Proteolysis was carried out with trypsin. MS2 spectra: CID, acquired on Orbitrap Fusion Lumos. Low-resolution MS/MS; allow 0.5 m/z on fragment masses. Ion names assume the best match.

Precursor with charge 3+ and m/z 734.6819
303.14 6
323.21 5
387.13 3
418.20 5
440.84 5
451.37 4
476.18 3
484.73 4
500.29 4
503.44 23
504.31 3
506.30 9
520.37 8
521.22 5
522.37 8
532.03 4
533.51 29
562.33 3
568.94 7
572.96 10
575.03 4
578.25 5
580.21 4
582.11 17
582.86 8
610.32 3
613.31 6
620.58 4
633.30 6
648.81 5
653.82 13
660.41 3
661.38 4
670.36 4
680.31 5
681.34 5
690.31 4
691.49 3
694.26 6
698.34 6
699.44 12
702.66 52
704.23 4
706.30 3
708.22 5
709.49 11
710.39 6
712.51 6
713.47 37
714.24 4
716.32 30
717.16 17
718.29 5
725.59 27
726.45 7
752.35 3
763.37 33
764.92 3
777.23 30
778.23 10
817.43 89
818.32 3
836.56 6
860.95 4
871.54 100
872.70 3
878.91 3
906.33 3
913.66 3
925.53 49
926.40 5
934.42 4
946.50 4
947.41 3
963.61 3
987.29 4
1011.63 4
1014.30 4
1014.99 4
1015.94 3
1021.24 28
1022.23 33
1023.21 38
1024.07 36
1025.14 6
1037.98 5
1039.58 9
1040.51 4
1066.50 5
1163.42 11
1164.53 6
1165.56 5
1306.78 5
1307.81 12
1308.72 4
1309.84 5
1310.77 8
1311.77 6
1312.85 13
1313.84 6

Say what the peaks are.
520.37 = b9++, 582.11 = y9++, 680.31 = y5, 709.49 = b4-NH3, 713.47 = b12++, 777.23 = y6, 778.23 = y6 iso1, 906.33 = y7, 925.53 = b16-H2O++, 1039.58 = b9, 1040.51 = b9 iso1, 1066.50 = y8, 1163.42 = y9, 1164.53 = y9 iso1

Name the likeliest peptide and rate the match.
{"(tmtpro)-ARPPGGGAAPC(cam)EPGC(cam)QC(cam)R": "99%"}

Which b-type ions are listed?
b9 and b12.

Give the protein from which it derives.
Frizzled-8 (Fzd8, Q498S8), residues 214 to 231.

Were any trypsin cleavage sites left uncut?
Count: 0.

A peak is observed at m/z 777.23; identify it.
The ion y6 gives the peak at m/z 777.23; it corresponds to the last 6 residues (PGCQCR), charge 1+.